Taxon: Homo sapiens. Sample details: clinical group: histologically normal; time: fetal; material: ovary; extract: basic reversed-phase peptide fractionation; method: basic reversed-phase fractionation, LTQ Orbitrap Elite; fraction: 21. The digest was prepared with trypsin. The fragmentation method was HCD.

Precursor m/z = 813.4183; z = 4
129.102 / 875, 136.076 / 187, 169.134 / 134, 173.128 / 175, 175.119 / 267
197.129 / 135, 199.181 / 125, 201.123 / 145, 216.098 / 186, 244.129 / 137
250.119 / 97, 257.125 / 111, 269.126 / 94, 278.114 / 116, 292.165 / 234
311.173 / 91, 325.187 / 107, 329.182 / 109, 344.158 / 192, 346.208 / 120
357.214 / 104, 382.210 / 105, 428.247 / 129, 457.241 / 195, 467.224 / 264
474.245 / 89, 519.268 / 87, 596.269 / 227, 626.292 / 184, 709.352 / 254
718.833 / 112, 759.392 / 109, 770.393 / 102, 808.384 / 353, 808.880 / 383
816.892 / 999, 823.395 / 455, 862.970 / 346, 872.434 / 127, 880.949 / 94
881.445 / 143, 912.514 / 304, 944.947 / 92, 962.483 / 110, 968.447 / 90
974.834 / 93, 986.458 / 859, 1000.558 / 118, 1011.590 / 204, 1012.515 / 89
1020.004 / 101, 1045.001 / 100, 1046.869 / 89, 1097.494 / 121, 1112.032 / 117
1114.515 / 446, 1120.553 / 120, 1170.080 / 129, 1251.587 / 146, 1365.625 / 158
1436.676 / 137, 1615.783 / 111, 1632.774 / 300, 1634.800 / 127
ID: LSQQLDKVVTTNYKPVANHQYNIEYER
Match probability: 0.99
Monoisotopic mass: 3249.6418 Da
Precursor error: +0.7 ppm
Share of listed intensity explained: 78%
From protein: General transcription factor IIF subunit 2 (GTF2F2, P13984)
Species: Homo sapiens
Neutral mass: 3249.644 Da
Order taken from the database: L1-S2, L5-V8, T10-N12, P15-V16, Y25-E26
Fragment ions: 175.12 [y1], 467.22 [y3], 596.27 [y4], 709.35 [y5], 823.40 [y6], 986.46 [y7], 1114.52 [y8], 1251.59 [y9], 626.29 [y9++], 1365.63 [y10], 1436.68 [y11], 718.83 [y11++], 1632.77 [y13], 816.89 [y13++], 880.95 [y14++], 962.48 [y15++], 1120.55 [y18++], 1170.08 [y19++], 974.83 [y24+++], 201.12 [b2], 329.18 [b3], 457.24 [b4], 912.51 [b8], 1011.59 [b9], 1000.56 [b18++], 968.45 [y7-H2O], 1097.49 [y8-NH3], 808.38 [y13-NH3++], 872.43 [y14-NH3++], 1112.03 [y18-NH3++], 311.17 [b3-H2O], 173.13 [a2], 169.13 [internal PV-CO], 197.13 [internal PV], 216.10 [internal SQ], 244.13 [internal DK], 250.12 [internal NY-CO], 257.13 [internal QQ], 278.11 [internal NY], 292.17 [internal YK], 344.16 [internal SQQ], 357.21 [internal LDK], 382.21 [internal PVAN], 519.27 [internal PVANH], 136.08 [imm. Y], 808.88 [y13-NH3++ isotope], 881.45 [y14++ isotope]